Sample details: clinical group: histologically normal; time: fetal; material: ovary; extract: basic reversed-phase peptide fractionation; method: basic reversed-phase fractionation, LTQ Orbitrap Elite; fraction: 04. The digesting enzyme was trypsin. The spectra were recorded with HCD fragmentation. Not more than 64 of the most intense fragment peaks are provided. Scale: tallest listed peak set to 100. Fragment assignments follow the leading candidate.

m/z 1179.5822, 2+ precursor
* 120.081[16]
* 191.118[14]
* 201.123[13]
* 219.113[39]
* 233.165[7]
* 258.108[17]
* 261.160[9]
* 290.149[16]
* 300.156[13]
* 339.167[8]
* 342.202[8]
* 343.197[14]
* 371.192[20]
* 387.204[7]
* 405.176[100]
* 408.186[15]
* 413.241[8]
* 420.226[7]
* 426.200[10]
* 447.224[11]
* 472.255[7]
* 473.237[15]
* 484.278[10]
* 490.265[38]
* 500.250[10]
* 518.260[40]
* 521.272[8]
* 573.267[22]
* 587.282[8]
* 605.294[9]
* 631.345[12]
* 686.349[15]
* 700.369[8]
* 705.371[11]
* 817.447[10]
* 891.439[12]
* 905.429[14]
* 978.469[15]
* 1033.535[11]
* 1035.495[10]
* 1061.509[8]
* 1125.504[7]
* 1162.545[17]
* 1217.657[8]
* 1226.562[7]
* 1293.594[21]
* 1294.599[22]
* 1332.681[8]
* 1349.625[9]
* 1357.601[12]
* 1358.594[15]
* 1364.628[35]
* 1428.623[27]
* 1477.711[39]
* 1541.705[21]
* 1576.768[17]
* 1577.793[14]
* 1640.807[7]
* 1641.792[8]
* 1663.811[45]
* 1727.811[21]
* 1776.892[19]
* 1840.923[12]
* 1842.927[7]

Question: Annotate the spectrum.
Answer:
420.226 y(3)
705.371 y(5)
891.439 y(7)
978.469 y(8)
1125.504 y(9)
1226.562 y(10)
1357.601 y(11)
1428.623 y(12)
1541.705 y(13)
1727.811 y(15)
219.113 b(2)
290.149 b(3)
405.176 b(4)
518.260 b(5)
631.345 b(6)
817.447 b(8)
1162.545 y(10)-64
1293.594 y(11)-64
1364.628 y(12)-64
1477.711 y(13)-64
1663.811 y(15)-64
1776.892 y(16)-64
1061.509 y(19)-18(2+)
500.250 b(5)-18
700.369 b(7)-18
191.118 a(2)
490.265 a(5)
201.123 int IS
258.108 int AAD
300.156 int ADI
342.202 int DII
371.192 int AADI
413.241 int ADII
120.081 F immonium
1294.599 y(11)-64 M+1
1358.594 y(11) M+1

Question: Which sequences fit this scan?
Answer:
  FAADIISVLAMTM(ox)SGEREC(cam)LK (very high, 99%)

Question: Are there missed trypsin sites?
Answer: n = 1; after R17.